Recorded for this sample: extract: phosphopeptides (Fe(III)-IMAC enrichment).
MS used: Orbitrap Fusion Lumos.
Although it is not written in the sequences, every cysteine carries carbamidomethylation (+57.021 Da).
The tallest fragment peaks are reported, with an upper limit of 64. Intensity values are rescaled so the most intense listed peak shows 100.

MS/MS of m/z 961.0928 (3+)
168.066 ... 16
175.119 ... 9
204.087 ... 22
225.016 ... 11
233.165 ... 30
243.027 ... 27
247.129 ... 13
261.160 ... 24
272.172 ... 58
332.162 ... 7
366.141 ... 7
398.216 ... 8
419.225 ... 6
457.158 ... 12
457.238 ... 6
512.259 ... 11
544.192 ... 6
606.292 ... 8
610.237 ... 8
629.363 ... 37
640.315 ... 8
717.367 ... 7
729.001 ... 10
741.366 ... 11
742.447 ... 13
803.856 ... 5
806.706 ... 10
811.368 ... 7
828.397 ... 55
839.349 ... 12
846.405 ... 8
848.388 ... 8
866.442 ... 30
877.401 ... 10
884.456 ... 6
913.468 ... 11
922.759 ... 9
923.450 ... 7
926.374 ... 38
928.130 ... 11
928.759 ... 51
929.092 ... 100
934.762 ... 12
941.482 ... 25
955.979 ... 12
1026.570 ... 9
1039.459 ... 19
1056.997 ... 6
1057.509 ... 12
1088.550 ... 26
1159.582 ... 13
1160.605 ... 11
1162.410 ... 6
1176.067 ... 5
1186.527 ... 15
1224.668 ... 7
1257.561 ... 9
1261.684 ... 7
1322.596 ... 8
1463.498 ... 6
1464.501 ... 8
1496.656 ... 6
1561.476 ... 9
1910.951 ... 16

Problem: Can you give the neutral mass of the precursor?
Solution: With 1.00728 as the proton mass, (m/z − 1.00728) × 3 = 2880.257 Da.

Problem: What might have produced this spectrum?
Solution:
  IFYGEKQPEDDSSQAFISTQNGS(ph)PR: 0.99

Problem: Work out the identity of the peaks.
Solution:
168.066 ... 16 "?"
175.119 ... 9 "y1"
204.087 ... 22 "?"
225.016 ... 11 "?"
233.165 ... 30 "a2"
243.027 ... 27 "?"
247.129 ... 13 "?"
261.160 ... 24 "b2"
272.172 ... 58 "y2"
332.162 ... 7 "?"
366.141 ... 7 "?"
398.216 ... 8 "y4-H3PO4"
419.225 ... 6 "internal-AFIS"
457.158 ... 12 "internal-PEDD"
457.238 ... 6 "?"
512.259 ... 11 "y5-H3PO4"
544.192 ... 6 "internal-PEDDS"
606.292 ... 8 "?"
610.237 ... 8 "y5"
629.363 ... 37 "?"
640.315 ... 8 "y6-H3PO4"
717.367 ... 7 "?"
729.001 ... 10 "?"
741.366 ... 11 "y7-H3PO4"
742.447 ... 13 "?"
803.856 ... 5 "b14-H2O++"
806.706 ... 10 "?"
811.368 ... 7 "?"
828.397 ... 55 "y8-H3PO4"
839.349 ... 12 "y7"
846.405 ... 8 "?"
848.388 ... 8 "b15++"
866.442 ... 30 "b7"
877.401 ... 10 "?"
884.456 ... 6 "?"
913.468 ... 11 "?"
922.759 ... 9 "?"
923.450 ... 7 "?"
926.374 ... 38 "y8"
928.130 ... 11 "?"
928.759 ... 51 "?"
929.092 ... 100 "?"
934.762 ... 12 "?"
941.482 ... 25 "y9-H3PO4"
955.979 ... 12 "?"
1026.570 ... 9 "?"
1039.459 ... 19 "y9"
1056.997 ... 6 "?"
1057.509 ... 12 "?"
1088.550 ... 26 "y10-H3PO4"
1159.582 ... 13 "y11-H3PO4"
1160.605 ... 11 "y11-H3PO4 isotope"
1162.410 ... 6 "?"
1176.067 ... 5 "?"
1186.527 ... 15 "y10"
1224.668 ... 7 "?"
1257.561 ... 9 "y11"
1261.684 ... 7 "?"
1322.596 ... 8 "b11"
1463.498 ... 6 "?"
1464.501 ... 8 "?"
1496.656 ... 6 "b13"
1561.476 ... 9 "?"
1910.951 ... 16 "?"

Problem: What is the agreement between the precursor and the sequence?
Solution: Computed m/z 961.0941, giving -1.3 ppm error.